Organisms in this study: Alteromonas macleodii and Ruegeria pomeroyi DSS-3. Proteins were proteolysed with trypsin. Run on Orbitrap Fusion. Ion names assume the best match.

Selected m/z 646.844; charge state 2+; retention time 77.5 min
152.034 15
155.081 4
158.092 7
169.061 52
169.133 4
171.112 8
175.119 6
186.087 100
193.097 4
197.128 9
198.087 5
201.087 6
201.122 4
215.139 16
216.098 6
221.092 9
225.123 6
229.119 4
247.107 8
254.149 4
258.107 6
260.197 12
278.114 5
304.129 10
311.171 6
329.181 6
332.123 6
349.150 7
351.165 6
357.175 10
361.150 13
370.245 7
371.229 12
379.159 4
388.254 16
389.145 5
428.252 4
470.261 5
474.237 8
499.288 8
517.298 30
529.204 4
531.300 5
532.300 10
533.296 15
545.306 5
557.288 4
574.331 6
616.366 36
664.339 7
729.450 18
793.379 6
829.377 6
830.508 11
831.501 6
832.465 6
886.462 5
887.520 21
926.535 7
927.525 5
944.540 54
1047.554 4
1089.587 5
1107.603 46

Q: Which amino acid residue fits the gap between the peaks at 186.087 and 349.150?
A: A difference of 163.063 is observed; it matches tyrosine (Y), residue mass 163.063.

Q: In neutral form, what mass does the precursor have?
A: 1291.673 Da; that is (m/z − 1.00728) times 2.

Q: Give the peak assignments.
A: 260.197 (y2), 388.254 (y3), 517.298 (y4), 616.366 (y5), 729.450 (y6), 887.520 (y8), 944.540 (y9), 1107.603 (y10), 186.087 (b2), 349.150 (b3), 370.245 (y3-18), 371.229 (y3-17), 499.288 (y4-18), 926.535 (y9-18), 1089.587 (y10-18), 169.061 (b2-17), 332.123 (b3-17), 389.145 (b4-17), 158.092 (a2), 193.097 (int YG-28), 197.128 (int TI-18), 198.087 (int GGT-18), 201.122 (int VE-28), 215.139 (int TI), 216.098 (int GGT), 221.092 (int YG), 229.119 (int VE), 258.107 (int EQ), 278.114 (int YGG), 329.181 (int GGTI), 357.175 (int VEQ), 379.159 (int YGGT), 470.261 (int IVEQ)

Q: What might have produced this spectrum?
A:
  GQYGGTIVEQLK (prob. 99%)

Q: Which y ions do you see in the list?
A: y2, y3, y4, y5, y6, y8, y9 and y10.

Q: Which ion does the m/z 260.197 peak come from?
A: The ion observed at m/z 260.197 is y2. It represents the last 2 residues (LK), charge 1+.